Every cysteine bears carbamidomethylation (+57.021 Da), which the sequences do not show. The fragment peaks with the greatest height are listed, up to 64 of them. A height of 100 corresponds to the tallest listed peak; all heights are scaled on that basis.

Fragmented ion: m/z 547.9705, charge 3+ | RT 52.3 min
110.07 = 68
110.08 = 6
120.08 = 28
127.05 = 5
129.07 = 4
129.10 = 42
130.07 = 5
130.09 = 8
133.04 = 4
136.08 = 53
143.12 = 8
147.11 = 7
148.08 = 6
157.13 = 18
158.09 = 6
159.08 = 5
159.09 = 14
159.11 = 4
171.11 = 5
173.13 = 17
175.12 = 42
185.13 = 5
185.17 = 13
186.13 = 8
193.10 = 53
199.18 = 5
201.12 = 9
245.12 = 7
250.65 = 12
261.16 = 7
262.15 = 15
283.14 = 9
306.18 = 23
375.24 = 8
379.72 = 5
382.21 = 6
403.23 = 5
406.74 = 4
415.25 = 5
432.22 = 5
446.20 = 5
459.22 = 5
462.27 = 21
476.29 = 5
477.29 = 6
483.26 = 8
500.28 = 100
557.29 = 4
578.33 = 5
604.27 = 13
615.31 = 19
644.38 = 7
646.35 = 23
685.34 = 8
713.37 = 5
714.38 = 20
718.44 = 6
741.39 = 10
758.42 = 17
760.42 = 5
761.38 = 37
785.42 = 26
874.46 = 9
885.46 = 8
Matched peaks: y4 (500.28), immonium Y (136.08), y1 (175.12), y7 (785.42), y6 (714.38), y5 (615.31), a2 (157.13), b7 (758.42), y4^2 (250.65), b7-17 (741.39), PAN internal (283.14), y4-17 (483.26), b6 (644.38), y1-17 (158.09), PANV internal (382.21), b4 (476.29), b2 (185.13), y3 (403.23), b7^2 (379.72), YPAN internal (446.20)
Candidate sequences:
#1 ALKYPANVAVDPVER	0.99
Formula: C74H120N20O22; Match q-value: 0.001; Neutral mass: 1640.890 Da; Order taken from the database: A1-L2, K3-Y4, P5-A6, V13-E14

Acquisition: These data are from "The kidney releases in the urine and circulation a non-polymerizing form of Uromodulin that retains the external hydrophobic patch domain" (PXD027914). Organism: Homo sapiens. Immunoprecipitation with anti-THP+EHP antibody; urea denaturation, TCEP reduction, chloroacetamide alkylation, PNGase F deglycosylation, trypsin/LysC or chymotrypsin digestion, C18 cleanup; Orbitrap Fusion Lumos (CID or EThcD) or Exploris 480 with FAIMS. Experimental condition: material: urine; method: Orbitrap Exploris 480, FAIMS 3 compensation voltages, 180 min gradient. The proteins underwent trypsin digestion. Fragment ions were generated by HCD.